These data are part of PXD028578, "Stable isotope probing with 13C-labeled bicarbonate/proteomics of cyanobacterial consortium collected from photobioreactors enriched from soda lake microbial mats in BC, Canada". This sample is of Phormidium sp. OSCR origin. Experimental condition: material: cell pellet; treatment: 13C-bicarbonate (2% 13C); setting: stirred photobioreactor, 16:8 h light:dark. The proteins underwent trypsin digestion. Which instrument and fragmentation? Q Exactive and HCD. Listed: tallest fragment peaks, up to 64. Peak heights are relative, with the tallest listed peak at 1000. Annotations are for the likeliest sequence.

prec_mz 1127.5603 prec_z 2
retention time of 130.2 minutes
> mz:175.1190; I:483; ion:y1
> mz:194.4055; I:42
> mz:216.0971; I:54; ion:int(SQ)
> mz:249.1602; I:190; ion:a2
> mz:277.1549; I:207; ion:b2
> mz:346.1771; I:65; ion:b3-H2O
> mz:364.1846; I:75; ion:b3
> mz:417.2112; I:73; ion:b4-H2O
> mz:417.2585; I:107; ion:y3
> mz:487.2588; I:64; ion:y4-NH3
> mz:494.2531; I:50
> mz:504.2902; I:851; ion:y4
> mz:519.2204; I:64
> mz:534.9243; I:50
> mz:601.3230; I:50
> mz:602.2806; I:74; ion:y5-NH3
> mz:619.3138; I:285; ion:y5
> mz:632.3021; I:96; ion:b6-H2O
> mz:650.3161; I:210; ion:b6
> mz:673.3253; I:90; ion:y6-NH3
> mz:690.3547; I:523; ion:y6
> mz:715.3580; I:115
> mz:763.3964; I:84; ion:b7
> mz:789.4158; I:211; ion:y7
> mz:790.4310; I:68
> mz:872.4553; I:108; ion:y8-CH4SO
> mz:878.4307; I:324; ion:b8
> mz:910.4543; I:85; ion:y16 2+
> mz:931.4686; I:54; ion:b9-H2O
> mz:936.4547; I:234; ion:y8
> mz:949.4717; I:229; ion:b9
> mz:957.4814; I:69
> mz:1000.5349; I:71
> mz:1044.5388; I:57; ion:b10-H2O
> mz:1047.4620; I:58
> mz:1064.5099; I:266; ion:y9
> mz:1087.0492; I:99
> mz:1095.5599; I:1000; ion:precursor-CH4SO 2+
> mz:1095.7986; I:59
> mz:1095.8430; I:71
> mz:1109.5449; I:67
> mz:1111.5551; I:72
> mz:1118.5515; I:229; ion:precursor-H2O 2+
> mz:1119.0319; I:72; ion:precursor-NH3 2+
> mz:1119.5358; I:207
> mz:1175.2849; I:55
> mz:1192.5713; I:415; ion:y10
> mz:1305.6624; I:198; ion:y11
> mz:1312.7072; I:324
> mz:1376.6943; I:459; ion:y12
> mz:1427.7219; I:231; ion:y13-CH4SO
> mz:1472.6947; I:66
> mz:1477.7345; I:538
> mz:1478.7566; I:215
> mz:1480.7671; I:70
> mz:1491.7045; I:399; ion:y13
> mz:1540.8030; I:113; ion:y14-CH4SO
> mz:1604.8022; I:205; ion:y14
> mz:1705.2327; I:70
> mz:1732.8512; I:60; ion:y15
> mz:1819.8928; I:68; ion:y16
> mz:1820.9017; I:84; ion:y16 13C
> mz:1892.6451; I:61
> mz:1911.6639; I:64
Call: YLSASQLDALQQM[+15.9949]VADSNKR (0.99)
Modifications: oxidation on M13
Matched intensity: 76%
Cleavages seen: 17 of 19
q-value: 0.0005
Cleavage: one end was not made by the enzyme
Residues whose order the peaks leave open: Y1-L2, N18-K19